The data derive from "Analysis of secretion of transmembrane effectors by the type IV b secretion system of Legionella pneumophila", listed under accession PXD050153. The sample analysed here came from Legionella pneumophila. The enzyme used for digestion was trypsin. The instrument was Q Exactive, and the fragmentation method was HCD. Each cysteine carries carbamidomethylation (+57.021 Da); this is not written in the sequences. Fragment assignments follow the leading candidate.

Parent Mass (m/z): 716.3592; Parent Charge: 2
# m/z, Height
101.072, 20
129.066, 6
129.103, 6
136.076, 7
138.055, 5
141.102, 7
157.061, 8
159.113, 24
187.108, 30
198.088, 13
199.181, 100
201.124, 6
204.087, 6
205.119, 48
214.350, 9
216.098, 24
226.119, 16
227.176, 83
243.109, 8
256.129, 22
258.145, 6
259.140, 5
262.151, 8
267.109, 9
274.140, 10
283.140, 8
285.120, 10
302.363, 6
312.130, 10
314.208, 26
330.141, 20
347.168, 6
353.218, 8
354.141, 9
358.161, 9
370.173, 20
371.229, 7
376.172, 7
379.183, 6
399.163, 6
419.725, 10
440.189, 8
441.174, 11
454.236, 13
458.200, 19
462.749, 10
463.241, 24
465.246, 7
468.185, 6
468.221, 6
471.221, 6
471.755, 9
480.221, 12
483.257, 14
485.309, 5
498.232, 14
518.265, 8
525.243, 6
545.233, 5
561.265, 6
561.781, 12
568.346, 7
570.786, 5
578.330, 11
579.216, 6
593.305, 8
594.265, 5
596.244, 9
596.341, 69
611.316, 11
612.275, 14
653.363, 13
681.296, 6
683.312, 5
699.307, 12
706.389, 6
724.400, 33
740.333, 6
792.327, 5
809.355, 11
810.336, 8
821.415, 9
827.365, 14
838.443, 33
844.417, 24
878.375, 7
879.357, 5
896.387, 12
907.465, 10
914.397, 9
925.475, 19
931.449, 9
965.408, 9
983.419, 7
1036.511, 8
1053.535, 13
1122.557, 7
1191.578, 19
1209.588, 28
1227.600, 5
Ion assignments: 101.072 is immonium Q, 129.066 is internal GA, 187.108 is y2-H2O, 198.088 is internal SQ-H2O, 199.181 is a2, 201.124 is internal IS, 205.119 is y2, 216.098 is internal SQ, 226.119 is internal PQ, 227.176 is b2, 243.109 is internal GAN, 258.145 is internal ISG, 274.140 is y3-H2O, 283.140 is internal GPQ, 312.130 is internal NSQ-H2O, 314.208 is b3, 330.141 is internal NSQ, 353.218 is b4-H2O, 370.173 is internal SGPQ, 371.229 is b4, 379.183 is y4, 468.221 is internal PQGAN, 568.346 is a6, 578.330 is b6-H2O, 596.341 is b6, 653.363 is b7, 706.389 is b8-H2O, 724.400 is b8, 821.415 is b9-NH3, 838.443 is b9, 907.465 is b10-H2O, 925.475 is b10, 1036.511 is b11-NH3, 1053.535 is b11, 1122.557 is b12-H2O, 1209.588 is b13-H2O, 1227.600 is b13
Peptide call: IISGPQGANSQSSVS - 99%
Mods: none
Chemical formula: C58H98N18O24
Precursor error: +2.6 ppm
Intensity explained: 56%
Bonds covered: 10 of 14
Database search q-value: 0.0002
Organism: Legionella pneumophila
Neutral mass: 1430.704 Da